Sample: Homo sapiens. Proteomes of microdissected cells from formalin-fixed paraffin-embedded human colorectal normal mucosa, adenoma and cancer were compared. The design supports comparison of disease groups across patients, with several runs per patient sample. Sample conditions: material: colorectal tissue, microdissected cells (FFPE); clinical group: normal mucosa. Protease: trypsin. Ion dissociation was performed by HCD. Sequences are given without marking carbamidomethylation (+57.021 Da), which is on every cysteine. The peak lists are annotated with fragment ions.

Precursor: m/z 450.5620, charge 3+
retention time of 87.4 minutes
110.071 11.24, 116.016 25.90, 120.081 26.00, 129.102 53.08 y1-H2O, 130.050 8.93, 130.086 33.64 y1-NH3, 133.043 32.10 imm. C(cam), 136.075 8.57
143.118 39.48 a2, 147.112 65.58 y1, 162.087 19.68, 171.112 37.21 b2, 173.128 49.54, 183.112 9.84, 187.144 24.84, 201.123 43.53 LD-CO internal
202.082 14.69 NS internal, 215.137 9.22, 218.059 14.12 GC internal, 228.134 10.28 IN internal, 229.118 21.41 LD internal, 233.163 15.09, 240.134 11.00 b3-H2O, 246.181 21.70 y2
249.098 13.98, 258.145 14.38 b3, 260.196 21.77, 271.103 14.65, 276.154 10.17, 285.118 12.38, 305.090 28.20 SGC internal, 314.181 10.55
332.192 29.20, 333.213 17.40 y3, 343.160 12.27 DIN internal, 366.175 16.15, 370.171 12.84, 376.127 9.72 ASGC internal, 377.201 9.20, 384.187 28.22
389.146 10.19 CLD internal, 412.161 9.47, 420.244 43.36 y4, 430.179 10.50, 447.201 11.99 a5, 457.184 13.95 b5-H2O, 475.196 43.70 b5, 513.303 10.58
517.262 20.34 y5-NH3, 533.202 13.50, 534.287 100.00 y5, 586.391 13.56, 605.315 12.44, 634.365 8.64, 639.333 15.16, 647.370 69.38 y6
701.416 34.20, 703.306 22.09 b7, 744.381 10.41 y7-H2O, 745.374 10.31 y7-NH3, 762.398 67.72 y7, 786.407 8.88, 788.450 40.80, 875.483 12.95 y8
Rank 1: VASGCLDINSSVK, 0.99
Formula: C55H96N16O21S | Explained intensity: 62% | Observed mass: 1348.664 Da | Residues the ladder does not order: V1-A2, G4-C5